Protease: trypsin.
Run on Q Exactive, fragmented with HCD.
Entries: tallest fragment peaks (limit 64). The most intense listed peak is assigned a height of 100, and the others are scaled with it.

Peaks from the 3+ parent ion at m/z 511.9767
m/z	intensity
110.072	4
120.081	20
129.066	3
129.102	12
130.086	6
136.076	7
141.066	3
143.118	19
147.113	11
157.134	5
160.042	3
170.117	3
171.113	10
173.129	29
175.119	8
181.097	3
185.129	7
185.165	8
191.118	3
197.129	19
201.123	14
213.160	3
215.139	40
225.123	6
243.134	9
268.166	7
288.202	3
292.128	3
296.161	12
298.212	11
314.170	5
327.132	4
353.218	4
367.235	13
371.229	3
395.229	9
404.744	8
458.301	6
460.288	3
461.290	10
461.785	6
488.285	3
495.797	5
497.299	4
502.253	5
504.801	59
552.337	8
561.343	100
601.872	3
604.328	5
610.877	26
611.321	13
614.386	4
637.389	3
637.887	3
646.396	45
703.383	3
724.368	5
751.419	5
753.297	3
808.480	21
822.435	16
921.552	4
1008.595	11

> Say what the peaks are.
147.113 is y1, 458.301 is y4, 808.480 is y7, 404.744 is y7^2, 1008.595 is y9, 504.801 is y9^2, 561.343 is y10^2, 610.877 is y11^2, 646.396 is y12^2, 243.134 is b2, 314.170 is b3, 129.102 is y1-H2O, 130.086 is y1-NH3, 495.797 is y9-H2O^2, 552.337 is y10-H2O^2, 601.872 is y11-H2O^2, 637.389 is y12-H2O^2, 637.887 is y12-NH3^2, 225.123 is b2-H2O, 296.161 is b3-H2O, 395.229 is b4-H2O, 215.139 is a2, 143.118 is internal AV-CO, 157.134 is internal LA-CO, 171.113 is internal AV, 173.129 is internal IS-CO, 185.129 is internal LA, 185.165 is internal VI-CO, 201.123 is internal IS, 213.160 is internal VI, 371.229 is internal AVIS, 110.072 is Imm-H

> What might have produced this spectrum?
#1 ELAVISIGHRPTLK [0.99]

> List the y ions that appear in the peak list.
y1, y4, y7, y9, y10, y11 and y12.

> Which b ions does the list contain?
b2 and b3.

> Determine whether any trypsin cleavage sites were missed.
There are none.